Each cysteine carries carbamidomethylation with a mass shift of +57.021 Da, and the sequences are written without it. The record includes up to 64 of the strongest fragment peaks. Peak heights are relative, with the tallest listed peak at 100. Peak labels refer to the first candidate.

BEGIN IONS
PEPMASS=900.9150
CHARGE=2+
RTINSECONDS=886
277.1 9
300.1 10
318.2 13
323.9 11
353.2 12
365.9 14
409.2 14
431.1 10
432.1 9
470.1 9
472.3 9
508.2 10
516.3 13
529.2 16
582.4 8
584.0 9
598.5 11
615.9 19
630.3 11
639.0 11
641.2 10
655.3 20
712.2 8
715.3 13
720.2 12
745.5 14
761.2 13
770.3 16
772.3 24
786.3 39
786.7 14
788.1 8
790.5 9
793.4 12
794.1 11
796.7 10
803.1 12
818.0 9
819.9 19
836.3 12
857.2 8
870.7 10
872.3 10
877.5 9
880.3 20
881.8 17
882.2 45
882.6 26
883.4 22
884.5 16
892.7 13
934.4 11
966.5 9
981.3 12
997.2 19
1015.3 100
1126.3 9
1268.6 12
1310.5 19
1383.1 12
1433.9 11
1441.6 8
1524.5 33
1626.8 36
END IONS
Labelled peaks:
790.5	y8
1015.3	y10
508.2	y10^2
516.3	b4
630.3	b6
786.3	b7
1310.5	b13
1626.8	b16
715.3	y7-H2O
1268.6	y13-NH3
Proposed peptides:
- MQQQGGRPQGGQGNMAR, 90%
Error: -6.3 ppm
Bond coverage: 6 of 16
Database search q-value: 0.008
From protein: Polyadenylate-binding protein (AB1Y20_007523, A0AB34IY51)
Residues: 461-477
Residues the ladder does not order: M1-Q4, P8-Q9, G10-G13, N14-A16

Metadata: In terms of species, the sample is from Prymnesium parvum. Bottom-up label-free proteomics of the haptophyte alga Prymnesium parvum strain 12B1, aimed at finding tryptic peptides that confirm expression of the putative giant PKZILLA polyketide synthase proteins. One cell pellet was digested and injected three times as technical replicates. Conditions of this sample: strain: 12B1; material: lyophilized cell pellet; extract: tryptic peptides (urea/SDS lysate). Protease for the digest: trypsin. The spectra come from Orbitrap Fusion, and fragmentation was by CID. Low-resolution MS/MS; allow 0.5 m/z on fragment masses.